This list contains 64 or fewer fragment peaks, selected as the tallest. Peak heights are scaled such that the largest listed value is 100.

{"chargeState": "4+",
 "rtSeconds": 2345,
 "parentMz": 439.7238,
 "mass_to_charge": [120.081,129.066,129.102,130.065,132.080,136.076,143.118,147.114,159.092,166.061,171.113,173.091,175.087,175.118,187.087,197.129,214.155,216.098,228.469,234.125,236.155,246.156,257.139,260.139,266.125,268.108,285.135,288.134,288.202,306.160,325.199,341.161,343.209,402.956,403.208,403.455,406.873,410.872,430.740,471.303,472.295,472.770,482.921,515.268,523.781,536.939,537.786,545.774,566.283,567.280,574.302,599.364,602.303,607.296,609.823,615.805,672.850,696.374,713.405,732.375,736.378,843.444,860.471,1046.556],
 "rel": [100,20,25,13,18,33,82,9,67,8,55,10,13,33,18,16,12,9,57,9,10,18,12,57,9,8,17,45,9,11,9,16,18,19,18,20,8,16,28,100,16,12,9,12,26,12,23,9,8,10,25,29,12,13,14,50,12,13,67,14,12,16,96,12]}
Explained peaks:
y1 +R	175.118
y2 +L	288.202
y8++	567.280
y9++ +P	615.805
y9+++	410.872
y11++ +QL	736.378
y12+++ +H	536.939
y12++++	402.956
b2 +FH	285.135
y9-NH3++	607.296
a2	257.139
imm(F)	120.081
imm(Y)	136.076
y12++++ 13C	403.208
y12++++ 13C2	403.455
Leading candidate: FHQLPYREMEHLR 99%
Modifications: none
Calculated monoisotopic mass: 1754.8675 Da
Precursor error: -0.8 ppm
Explained intensity: 24%
Bond coverage: 6 of 12
Organism: Homo sapiens
Neutral mass: 1754.866 Da

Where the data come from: Taxon: Homo sapiens. Experimental condition: strain: HEK-293T; material: nuclear extract; extract: mNeonGreen-Trap immunoprecipitation. The proteins underwent trypsin digestion. Precursors were fragmented using HCD; instrument: Orbitrap Exploris 480.